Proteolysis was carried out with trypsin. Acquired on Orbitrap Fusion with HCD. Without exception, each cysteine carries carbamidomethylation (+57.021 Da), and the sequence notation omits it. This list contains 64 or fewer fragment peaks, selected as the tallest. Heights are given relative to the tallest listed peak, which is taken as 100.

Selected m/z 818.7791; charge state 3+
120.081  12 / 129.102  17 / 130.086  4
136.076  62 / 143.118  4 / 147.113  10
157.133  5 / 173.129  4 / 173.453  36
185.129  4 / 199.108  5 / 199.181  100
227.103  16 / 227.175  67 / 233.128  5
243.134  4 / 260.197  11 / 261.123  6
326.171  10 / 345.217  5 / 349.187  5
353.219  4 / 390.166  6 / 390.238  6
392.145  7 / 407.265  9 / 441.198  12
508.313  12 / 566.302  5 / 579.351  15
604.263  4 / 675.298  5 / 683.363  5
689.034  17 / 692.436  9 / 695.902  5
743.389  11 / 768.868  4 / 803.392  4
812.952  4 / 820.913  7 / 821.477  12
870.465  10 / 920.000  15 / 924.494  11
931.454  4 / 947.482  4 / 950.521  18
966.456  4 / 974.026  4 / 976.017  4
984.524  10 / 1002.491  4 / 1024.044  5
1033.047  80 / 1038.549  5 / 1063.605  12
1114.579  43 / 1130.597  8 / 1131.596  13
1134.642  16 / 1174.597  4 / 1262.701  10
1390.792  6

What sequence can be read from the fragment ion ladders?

Precursor record: m/z 818.7791 | charge 3+ | neutral mass 2453.315 Da.

y series read C-terminus first; origin at water plus a proton (19.018):
y1 147.113: +128.095 = K
y2 260.197: +113.084 = L/I
y3 407.265: +147.068 = F
y4 508.313: +101.048 = T
y5 579.351: +71.038 = A
y6 692.436: +113.085 = L/I
y7 821.477: +129.041 = E
y8 950.521: +129.044 = E
y9 1063.605: +113.084 = L/I
y10 1134.642: +71.037 = A
y11 1262.701: +128.059 = Q
y12 1390.792: +128.091 = K
Beyond the last y ion, up to the whole peptide (MH+): 1063.53 = an unread stretch

In the b series, reading runs from the N-terminus and begins at a proton (1.007):
b2 227.175: +226.168 = a gap consistent with L/I + L/I
b3 390.238: +163.063 = Y

The complement of y 1390.792 lies 674.30 from b 390.238: an unread stretch

Result: [226.168 Da]Y[674.30 Da]KQALEELATFLK, incomplete where a mass is shown. L = Leu or Ile.

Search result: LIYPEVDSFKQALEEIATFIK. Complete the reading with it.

The gap of 226.168 is LI, calculated 226.168.
The gap of 674.30 is PEVDSF, calculated 674.291.
Peptide mass: 2453.309 Da (calculated).

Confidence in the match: 99%
Explained peaks:
- 120.08: imm(F)
- 129.10: y1-H2O
- 130.09: y1-NH3
- 136.08: imm(Y)
- 147.11: y1
- 157.13: int. AL-CO
- 185.13: int. AL
- 199.11: int. PE-CO
- 199.18: a2
- 227.10: int. PE
- 227.18: b2
- 233.13: int. YP-CO
- 243.13: int. LE
- 260.20: y2
- 261.12: int. YP
- 326.17: int. PEV
- 390.17: int. YPE
- 390.24: b3
- 407.27: y3
- 441.20: int. PEVD
- 508.31: y4
- 579.35: y5
- 675.30: int. PEVDSF
- 689.03: y18^3+
- 692.44: y6
- 695.90: y12^2+
- 743.39: y19^3+
- 812.95: y14^2+
- 821.48: y7
- 870.47: y15^2+
- 920.00: y16^2+
- 950.52: y8
- 976.02: y17-NH3^2+
- 984.52: y17^2+
- 1024.04: y18-H2O^2+
- 1033.05: y18^2+
- 1063.61: y9
- 1114.58: y19^2+
- 1134.64: y10
- 1262.70: y11
- 1390.79: y12